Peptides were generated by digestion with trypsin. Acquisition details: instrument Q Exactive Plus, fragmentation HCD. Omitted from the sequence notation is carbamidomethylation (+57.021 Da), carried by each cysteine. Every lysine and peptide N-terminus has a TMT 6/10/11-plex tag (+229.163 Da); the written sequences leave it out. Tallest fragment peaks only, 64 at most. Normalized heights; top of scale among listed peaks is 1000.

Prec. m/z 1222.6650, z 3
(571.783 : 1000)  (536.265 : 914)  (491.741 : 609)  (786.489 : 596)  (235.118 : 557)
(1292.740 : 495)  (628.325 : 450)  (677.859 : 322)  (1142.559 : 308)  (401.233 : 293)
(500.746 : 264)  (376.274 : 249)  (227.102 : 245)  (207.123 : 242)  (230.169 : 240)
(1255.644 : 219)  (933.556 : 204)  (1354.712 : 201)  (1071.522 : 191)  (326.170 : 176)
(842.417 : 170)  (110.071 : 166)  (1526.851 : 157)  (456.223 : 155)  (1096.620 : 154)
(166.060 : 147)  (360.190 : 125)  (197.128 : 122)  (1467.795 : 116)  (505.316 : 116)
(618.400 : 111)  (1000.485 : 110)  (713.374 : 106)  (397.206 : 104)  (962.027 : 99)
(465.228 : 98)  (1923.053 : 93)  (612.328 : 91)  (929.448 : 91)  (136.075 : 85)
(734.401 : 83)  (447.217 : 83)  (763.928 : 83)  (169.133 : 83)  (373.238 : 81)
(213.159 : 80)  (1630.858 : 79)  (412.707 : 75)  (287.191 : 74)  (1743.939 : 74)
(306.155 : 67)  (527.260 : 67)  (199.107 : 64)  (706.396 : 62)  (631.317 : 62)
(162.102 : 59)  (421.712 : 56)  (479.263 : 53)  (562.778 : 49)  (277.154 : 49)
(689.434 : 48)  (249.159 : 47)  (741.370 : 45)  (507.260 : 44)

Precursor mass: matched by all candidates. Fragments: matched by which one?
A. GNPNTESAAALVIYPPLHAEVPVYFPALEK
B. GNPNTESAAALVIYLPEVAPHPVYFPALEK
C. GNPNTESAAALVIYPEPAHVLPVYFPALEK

GNPNTESAAALVIYLPEVAPHPVYFPALEK, listed as B. Tally of matched b and y ions: 21 for A, 26 for B and 21 for C.

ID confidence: 99%
Fragment assignments: y1 (376.274) | y2 (505.316) | y3 (618.400) | y4 (689.434) | y5 (786.489) | y6 (933.556) | y7 (1096.620) | y9 (1292.740) | y11 (1526.851) | y11^2 (763.928) | y15 (1923.053) | y15^2 (962.027) | b1 (287.191) | b2 (401.233) | b4 (612.328) | b5 (713.374) | b6 (842.417) | b7 (929.448) | b8 (1000.485) | b9 (1071.522) | b10 (1142.559) | b11 (1255.644) | b12 (1354.712) | b13 (1467.795) | b14 (1630.858) | b15 (1743.939) | y10-H2O^2 (706.396) | a2 (373.238) | PV-CO internal (169.133) | PV internal (197.128) | PE-CO internal (199.107) | PH-CO internal (207.123) | LV internal (213.159) | PE internal (227.102) | PH internal (235.118) | IY-CO internal (249.159) | IY internal (277.154) | APH internal (306.155) | PEV internal (326.170) | PVY internal (360.190) | PEVA internal (397.206) | PVYF internal (507.260) | PEVAPH internal (631.317) | PHPVYF internal (741.370) | immonium H (110.071) | immonium Y (136.075) | intact tag (230.169)